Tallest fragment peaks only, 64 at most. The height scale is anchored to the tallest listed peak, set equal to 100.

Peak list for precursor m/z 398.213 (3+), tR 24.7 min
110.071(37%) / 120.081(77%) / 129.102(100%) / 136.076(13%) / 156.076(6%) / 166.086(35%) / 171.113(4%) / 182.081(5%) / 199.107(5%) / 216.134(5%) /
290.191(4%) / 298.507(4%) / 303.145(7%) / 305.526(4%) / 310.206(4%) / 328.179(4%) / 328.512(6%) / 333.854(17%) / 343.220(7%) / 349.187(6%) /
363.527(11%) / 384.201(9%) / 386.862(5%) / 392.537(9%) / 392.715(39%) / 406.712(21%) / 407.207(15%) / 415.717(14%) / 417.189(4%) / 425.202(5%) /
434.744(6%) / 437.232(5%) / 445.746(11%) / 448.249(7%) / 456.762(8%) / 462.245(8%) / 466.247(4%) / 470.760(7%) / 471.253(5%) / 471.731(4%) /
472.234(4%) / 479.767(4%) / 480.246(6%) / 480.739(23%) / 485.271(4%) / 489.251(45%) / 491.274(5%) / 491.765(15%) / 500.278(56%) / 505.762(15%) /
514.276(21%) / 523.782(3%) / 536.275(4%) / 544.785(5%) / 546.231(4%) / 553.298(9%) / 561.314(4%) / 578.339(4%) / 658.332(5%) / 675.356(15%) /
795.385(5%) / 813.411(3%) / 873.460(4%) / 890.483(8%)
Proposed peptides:
1) SKKRFENHF | 0.99
Modified residues: none | Calculated mass: 1191.6149 Da | Matched intensity: 42% | Species: Homo sapiens | Precursor neutral mass: 1191.617 Da
Marked peaks: 110.07 is imm H; 120.08 is imm F; 166.09 is y1; 199.11 is b2-NH3; 216.13 is b2; 303.15 is y2; 392.54 is p-NH3³⁺; 417.19 is y3; 425.20 is y6²⁺; 437.23 is b7-NH3²⁺; 445.75 is b7²⁺; 480.25 is y7-H2O²⁺; 480.74 is y7-NH3²⁺; 489.25 is y7²⁺; 505.76 is b8-NH3²⁺; 514.28 is b8²⁺; 544.79 is y8-NH3²⁺; 546.23 is y4; 553.30 is y8²⁺; 561.31 is KRFE internal; 873.46 is b7-NH3; 890.48 is b7

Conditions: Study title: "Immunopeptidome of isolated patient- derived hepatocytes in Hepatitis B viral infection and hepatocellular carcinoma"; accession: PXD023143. Sample: Homo sapiens. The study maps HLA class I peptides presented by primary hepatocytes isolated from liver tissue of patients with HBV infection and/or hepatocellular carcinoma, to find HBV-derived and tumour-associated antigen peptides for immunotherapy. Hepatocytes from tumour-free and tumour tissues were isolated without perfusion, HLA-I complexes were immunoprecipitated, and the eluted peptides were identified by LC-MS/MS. Conditions of this sample: extract: HLA-I bound peptides (immunoprecipitation). Which protease was used? None; the peptides were measured undigested. Instrument and fragmentation method: Orbitrap Fusion Lumos, HCD.